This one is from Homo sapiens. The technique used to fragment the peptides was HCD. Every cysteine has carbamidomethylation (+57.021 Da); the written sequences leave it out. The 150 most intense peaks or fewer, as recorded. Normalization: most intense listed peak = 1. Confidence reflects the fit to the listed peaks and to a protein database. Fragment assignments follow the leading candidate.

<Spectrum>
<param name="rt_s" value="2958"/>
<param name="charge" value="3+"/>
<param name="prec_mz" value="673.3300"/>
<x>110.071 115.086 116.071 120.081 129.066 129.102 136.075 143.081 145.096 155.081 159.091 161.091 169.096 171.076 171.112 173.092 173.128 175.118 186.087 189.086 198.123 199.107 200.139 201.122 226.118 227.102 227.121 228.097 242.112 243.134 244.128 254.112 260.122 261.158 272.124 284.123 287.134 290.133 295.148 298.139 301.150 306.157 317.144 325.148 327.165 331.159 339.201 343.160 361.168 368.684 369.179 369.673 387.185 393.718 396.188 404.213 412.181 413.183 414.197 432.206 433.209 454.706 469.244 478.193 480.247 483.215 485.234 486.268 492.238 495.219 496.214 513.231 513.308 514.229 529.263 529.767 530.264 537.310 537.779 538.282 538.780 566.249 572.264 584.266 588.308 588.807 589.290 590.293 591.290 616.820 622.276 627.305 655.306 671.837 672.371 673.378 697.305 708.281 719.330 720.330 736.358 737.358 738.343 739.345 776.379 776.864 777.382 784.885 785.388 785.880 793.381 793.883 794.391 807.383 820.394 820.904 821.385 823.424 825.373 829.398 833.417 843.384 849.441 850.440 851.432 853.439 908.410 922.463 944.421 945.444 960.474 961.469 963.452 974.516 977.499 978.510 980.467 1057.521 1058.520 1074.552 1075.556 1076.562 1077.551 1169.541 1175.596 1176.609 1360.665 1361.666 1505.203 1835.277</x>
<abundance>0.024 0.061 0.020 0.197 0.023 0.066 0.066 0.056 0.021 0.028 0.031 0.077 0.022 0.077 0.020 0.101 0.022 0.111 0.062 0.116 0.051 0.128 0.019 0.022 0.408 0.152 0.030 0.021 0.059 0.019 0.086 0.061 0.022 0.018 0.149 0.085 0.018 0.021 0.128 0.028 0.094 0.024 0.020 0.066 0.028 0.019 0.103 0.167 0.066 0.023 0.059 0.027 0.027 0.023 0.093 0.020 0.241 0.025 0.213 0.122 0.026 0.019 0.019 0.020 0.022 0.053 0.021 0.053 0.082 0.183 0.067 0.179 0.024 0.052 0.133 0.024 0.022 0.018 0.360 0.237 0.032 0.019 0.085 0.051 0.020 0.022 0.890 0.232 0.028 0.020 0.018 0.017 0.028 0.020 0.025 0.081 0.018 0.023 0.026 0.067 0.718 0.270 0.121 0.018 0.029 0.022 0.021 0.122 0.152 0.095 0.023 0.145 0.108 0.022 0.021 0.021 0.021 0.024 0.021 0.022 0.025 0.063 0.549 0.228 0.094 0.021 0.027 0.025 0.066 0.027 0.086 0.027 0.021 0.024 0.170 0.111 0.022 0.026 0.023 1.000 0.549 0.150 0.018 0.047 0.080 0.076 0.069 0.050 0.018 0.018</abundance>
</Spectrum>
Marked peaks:
  175.12 y1 +R
  306.16 y2 +M
  492.24 y3 +W
  589.29 y4 +P
  295.15 y4 2+
  736.36 y5 +F
  368.68 y5 2+
  849.44 y6 +I
  977.50 y7 +Q
  1074.55 y8 +P
  537.78 y8 2+
  1175.60 y9 +T
  588.31 y9 2+
  1360.67 y11 +GQ
  793.88 y13 2+ +PE
  829.40 y14 2+ +A
  189.09 b2 +TS
  290.13 b3 +T
  361.17 b4 +A
  432.21 b5 +A
  529.26 b6 +P
  843.38 b9 +EGQ
  944.42 b10 +T
  1169.54 b12 +PQ
  572.26 y4-NH3
  719.33 y5-NH3
  960.47 y7-NH3
  1057.52 y8-NH3
  784.89 y13-H2O 2+
  785.39 y13-NH3 2+
  820.39 y14-H2O 2+
  171.08 b2-H2O
  272.12 b3-H2O
  343.16 b4-H2O
  414.20 b5-H2O
  697.31 b8-H2O
  825.37 b9-H2O
  161.09 a2
  404.21 a5
  115.09 internal AA-CO
  143.08 internal AA
  145.10 internal TA-CO
  155.08 internal TA-H2O
  169.10 internal AP
  171.11 internal TP-CO
  173.09 internal TA
  186.09 internal GQ
  198.12 internal PQ-CO
  199.11 internal TP
  226.12 internal PQ
  227.10 internal PE
  242.11 internal STA-H2O
  244.13 internal TAA
  260.12 internal STA
  261.16 internal IF
  284.12 internal PEG
  287.13 internal GQT
  298.14 internal APE
  327.17 internal QTP
  331.16 internal STAA
  339.20 internal PQI
  369.18 internal AAPE
  412.18 internal PEGQ
  486.27 internal PQIF
  513.23 internal PEGQT
  120.08 imm. F
  159.09 imm. W
  227.12 internal PQ isotope
  413.18 internal PEGQ isotope
  433.21 b5 isotope
  530.26 b6 isotope
  538.28 y8 2+ isotope
  538.78 y8 2+ 2nd isotope
  588.81 y9 2+ isotope
  590.29 y4 isotope
  591.29 y4 2nd isotope
  737.36 y5 isotope
  794.39 y13 2+ isotope
  850.44 y6 isotope
  961.47 y7-NH3 isotope
  978.51 y7 isotope
  1058.52 y8-NH3 isotope
  1075.56 y8 isotope
  1076.56 y8 2nd isotope
  1176.61 y9 isotope
  1361.67 y11 isotope
Candidate: TSTAAPEGQTPQIFPWMR, probability 0.99
Chemical formula: C90H136N24O27S
Calculated monoisotopic mass: 2016.9727 Da
Precursor error: -2.3 ppm
Intensity explained: 82%
Source protein: Homeobox protein Hox-B5 (HOXB5, P09067)
Protein positions: 164-181
Species: Homo sapiens
Neutral mass: 2016.968 Da